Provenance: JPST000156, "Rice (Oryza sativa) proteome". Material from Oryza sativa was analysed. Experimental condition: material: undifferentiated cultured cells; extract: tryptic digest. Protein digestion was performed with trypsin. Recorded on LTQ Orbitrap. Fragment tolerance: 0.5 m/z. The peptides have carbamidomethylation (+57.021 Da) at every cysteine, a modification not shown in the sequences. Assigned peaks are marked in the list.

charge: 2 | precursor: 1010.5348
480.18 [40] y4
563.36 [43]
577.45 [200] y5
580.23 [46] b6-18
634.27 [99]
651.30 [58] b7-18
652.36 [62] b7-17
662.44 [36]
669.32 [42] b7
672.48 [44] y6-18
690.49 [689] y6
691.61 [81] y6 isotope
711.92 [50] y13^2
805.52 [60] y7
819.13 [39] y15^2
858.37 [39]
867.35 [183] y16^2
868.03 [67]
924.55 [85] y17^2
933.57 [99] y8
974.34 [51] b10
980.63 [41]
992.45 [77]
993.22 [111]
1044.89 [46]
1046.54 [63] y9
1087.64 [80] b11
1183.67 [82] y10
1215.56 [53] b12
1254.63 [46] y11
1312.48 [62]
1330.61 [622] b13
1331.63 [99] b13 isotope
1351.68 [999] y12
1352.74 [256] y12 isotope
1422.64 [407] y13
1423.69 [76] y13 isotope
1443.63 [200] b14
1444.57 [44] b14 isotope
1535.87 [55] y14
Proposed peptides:
1. ATNPTLAPAHLQDLPGFTR (0.99)
PTMs: none
Formula: C90H142N26O27
Monoisotopic mass: 2019.0538 Da
Precursor mass error: +0.6 ppm
Matched intensity: 89%
Source protein: Probable (S)-ureidoglycine aminohydrolase (UGLYAH, Q7F1K9)
Taxon: Oryza sativa
Order not shown by the fragments: A1-T2, G16-R19